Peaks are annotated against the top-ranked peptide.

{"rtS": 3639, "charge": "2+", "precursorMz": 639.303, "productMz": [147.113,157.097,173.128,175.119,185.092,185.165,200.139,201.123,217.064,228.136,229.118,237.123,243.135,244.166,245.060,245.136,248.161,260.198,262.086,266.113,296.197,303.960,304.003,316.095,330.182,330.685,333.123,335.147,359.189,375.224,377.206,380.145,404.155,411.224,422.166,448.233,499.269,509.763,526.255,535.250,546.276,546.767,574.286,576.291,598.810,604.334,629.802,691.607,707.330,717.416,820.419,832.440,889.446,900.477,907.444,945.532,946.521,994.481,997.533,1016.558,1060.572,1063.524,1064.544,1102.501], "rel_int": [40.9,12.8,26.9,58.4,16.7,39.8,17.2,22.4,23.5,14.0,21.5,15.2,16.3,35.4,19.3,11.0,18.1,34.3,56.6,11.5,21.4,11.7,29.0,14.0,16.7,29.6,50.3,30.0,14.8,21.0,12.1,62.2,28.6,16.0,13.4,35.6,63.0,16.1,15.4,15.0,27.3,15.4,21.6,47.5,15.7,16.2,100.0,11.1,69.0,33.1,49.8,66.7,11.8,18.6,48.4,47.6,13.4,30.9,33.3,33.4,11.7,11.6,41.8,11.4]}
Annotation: 175.12: y1, 266.11: b3-H2O, 335.15: y2, 448.23: y3, 546.28: y9^2, 576.29: y4, 707.33: y5, 820.42: y6, 889.45: y7-H2O, 907.44: y7, 994.48: y8
Candidate peptides:
1. EGPSSLMQLC(cam)R (near certain, 99%)
Modifications: carbamidomethylation on C10
Calculated mass: 1276.5904 Da
Cleavages seen: 9 of 10
Taxon: Bos taurus
Precursor neutral mass: 1276.591 Da
Order not fixed by the main ion series: E1-G2
Likely co-fragmented peptide: M(ox)NALDLNLETK/2 at m/z 639.33, with 147.11: y1, 248.16: y2, 262.09: b2, 333.12: b3, 604.33: y5, 717.42: y6, 832.44: y7, 1016.56: y9

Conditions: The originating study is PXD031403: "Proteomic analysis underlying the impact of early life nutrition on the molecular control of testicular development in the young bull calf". The material is from Bos taurus. Sample conditions: material: testes parenchyma. Proteolytic enzyme: trypsin. Setup: Q Exactive, HCD.